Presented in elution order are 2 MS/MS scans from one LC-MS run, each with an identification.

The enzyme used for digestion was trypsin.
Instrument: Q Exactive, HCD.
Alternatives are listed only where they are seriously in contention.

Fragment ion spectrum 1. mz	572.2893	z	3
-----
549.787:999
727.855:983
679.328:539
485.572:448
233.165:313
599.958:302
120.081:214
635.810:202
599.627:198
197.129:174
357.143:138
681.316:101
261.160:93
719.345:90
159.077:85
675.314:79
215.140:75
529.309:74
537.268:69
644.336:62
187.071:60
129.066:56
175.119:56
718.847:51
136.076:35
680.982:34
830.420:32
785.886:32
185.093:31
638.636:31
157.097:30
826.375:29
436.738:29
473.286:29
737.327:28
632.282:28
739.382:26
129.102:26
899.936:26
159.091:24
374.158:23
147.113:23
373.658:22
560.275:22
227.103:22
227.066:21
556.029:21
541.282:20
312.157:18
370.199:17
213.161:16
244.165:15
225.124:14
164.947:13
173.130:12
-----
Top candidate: FLPSGDPERNEVQAR
Certainty: fairly high, 95%
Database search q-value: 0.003
Assigned peaks: 175.119: y1; 473.286: y4; 436.738: y7++; 549.787: y9++; 635.810: y11++; 679.328: y12++; 727.855: y13++; 485.572: y13+++; 261.160: b2; 718.847: y13-H2O++; 719.345: y13-NH3++; 233.165: a2; 157.097: int(PS-CO); 185.093: int(PS); 227.103: int(PE); 357.143: int(PSGD); 120.081: imm. F

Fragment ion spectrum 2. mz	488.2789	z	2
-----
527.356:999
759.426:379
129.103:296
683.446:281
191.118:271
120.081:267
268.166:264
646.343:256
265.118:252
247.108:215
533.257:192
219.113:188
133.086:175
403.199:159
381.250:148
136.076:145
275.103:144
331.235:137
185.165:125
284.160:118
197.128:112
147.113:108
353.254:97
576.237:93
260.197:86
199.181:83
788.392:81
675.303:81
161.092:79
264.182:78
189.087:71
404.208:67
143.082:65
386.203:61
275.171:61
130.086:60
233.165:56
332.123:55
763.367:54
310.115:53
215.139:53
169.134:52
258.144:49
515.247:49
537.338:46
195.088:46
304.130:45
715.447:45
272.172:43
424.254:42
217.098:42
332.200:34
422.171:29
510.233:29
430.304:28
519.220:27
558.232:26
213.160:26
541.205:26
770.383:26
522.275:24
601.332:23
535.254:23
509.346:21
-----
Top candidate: EYGVPVAIK
Certainty: high, 98%
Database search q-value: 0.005
Assigned peaks: 147.113: y1; 260.197: y2; 331.235: y3; 430.304: y4; 527.356: y5; 264.182: y5++; 683.446: y7; 129.103: y1-H2O; 130.086: y1-NH3; 275.103: b2-H2O; 332.123: b3-H2O; 265.118: a2; 268.166: int(PVA); 381.250: int(PVAI); 136.076: imm. Y